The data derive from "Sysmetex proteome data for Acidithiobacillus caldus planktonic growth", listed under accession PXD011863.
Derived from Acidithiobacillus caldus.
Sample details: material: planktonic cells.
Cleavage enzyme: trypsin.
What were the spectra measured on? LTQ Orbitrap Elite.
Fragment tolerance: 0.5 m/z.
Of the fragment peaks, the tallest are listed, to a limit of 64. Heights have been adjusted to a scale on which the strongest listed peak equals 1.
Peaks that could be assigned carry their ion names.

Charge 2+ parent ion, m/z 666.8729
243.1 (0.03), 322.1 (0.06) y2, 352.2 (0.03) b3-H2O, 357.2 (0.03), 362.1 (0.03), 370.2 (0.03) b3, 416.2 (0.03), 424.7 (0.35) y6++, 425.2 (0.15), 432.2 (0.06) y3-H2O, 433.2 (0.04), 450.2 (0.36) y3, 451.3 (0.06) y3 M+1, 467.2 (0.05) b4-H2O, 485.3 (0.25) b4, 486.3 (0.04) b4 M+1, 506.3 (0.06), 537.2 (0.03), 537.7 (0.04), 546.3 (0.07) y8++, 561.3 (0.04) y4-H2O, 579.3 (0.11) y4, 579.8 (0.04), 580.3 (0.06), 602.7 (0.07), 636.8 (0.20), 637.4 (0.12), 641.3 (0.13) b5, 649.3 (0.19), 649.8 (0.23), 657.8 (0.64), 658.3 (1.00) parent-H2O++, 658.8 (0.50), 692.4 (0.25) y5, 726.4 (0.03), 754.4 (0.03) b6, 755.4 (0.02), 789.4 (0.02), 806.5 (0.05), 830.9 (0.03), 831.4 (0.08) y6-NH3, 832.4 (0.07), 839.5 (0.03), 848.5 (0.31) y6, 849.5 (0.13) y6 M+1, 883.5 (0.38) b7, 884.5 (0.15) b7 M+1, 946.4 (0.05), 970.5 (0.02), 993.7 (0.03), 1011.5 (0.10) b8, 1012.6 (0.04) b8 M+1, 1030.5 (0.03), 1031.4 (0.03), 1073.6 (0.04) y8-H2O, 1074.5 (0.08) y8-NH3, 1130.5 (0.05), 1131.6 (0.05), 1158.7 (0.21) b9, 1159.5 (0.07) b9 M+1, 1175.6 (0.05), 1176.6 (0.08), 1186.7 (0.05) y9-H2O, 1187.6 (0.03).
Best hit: KLQDRIEQFR (0.99)
Calculated monoisotopic mass: 1331.7310 Da
Error: +0.2 ppm
Precursor neutral mass: 1331.731 Da
Residues whose order the peaks leave open: K1-L2